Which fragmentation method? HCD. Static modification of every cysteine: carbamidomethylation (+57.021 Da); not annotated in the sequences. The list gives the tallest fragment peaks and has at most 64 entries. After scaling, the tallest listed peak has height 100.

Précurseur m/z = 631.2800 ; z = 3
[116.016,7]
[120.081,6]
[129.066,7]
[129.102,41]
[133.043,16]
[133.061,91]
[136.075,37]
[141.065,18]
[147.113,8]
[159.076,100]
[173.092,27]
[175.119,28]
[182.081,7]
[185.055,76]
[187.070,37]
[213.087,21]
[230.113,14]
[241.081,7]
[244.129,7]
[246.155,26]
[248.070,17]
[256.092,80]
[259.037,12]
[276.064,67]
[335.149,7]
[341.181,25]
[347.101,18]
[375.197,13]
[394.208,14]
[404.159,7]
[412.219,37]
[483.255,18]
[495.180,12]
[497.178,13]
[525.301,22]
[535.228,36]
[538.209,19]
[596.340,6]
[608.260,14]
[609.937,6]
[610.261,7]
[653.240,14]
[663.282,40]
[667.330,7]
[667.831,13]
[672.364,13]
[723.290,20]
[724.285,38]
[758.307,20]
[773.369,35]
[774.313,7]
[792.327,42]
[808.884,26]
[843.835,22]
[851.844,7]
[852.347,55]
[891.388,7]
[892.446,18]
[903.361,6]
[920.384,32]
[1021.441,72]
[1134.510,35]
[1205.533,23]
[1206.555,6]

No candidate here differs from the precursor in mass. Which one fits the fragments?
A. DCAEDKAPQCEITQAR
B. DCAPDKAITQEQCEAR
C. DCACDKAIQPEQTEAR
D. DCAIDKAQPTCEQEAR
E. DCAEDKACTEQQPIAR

Candidate B. b and y ions matched in the spectrum: 6 for A, 15 for B, 7 for C, 8 for D and 6 for E.

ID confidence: confident
Peak assignments: Imm-C(cam) at 133.043; y1 at 175.119; y2 at 246.155; a2 at 248.070; b2 at 276.064; internal PDK at 341.181; b3 at 347.101; y3 at 375.197; internal APDK at 412.219; internal PDKAI at 525.301; y4 at 535.228; y5 at 663.282; y11++ at 667.330; b7 at 758.307; y13++ at 773.369; y6-H2O at 774.313; y6 at 792.327; y14++ at 808.884; y7-NH3 at 903.361; y7 at 920.384; y8 at 1021.441; y9 at 1134.510